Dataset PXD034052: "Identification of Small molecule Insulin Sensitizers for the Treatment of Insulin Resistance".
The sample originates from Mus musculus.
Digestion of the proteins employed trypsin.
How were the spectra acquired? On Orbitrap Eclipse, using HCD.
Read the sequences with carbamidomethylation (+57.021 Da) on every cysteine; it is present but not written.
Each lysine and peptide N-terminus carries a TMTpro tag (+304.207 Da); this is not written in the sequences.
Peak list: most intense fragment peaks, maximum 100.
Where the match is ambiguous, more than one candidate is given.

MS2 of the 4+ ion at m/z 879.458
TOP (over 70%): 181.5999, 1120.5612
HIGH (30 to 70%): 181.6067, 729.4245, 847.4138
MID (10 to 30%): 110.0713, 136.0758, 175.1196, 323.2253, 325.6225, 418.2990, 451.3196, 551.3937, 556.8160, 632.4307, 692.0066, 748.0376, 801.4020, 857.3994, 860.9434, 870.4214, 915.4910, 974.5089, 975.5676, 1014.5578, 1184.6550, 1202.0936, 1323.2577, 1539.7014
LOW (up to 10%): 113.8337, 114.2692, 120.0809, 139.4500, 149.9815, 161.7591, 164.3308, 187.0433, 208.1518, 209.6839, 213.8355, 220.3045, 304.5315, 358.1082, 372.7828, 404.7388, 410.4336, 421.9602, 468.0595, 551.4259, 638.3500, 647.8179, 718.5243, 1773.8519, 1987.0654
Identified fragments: immonium H at 110.0713 | immonium Y at 136.0758 | y1 at 175.1196 | b1 at 418.2990 | b7²⁺ at 556.8160 | b3 at 632.4307 | b8²⁺ at 638.3500 | y7 at 729.4245 | y25³⁺ at 847.4138 | y18²⁺ at 860.9434 | y9 at 915.4910 | y21²⁺ at 974.5089 | b6 at 975.5676 | y10 at 1014.5578 | y23²⁺ at 1120.5612 | y12 at 1184.6550 | y24²⁺ at 1202.0936
Suggested sequence: ILTVEDHYYEGGIGEAVSAAVVGEPGVTVTR with a sodium ion in place of a proton (+21.982 Da) (unlocalised)
P(correct): 0.40
Alternatives: another sequence or form (0.60)